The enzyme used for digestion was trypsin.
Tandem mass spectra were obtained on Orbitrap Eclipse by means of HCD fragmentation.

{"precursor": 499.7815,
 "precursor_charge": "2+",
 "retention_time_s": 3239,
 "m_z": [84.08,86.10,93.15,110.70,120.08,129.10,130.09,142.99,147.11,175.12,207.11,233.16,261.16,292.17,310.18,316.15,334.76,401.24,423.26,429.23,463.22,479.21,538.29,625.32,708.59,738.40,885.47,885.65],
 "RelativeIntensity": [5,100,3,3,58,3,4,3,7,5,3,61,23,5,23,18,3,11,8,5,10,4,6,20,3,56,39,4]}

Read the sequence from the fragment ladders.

For precursor m/z 499.7815 and charge 2+: neutral mass 997.548 Da.

From the C-terminus, the y series, with water plus one proton (19.018) as its origin:
y1 147.11: +128.09 = K
y2 310.18: +163.07 = Y
y3 423.26: +113.08 = L/I
y4 538.29: +115.03 = D
y5 625.32: +87.03 = S
y6 738.40: +113.08 = L/I
y7 885.47: +147.07 = F
Between the last y ion and the whole peptide (MH+): 113.09 = L/I

The assignment is IFLSDIYK, and calculation gives its mass as 997.548 Da. The ladders do not distinguish L from I.

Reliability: very high
Assignments: [(84.08, "Imm-K-NH3"), (86.10, "Imm-L/I"), (120.08, "Imm-F"), (129.10, "y1-H2O"), (130.09, "y1-NH3"), (147.11, "y1"), (233.16, "a2"), (261.16, "b2"), (292.17, "y2-H2O"), (310.18, "y2"), (316.15, "internal-LSD"), (423.26, "y3"), (429.23, "internal-LSDI"), (463.22, "internal-FLSD"), (479.21, "internal-SDIY"), (538.29, "y4"), (625.32, "y5"), (738.40, "y6"), (885.47, "y7")]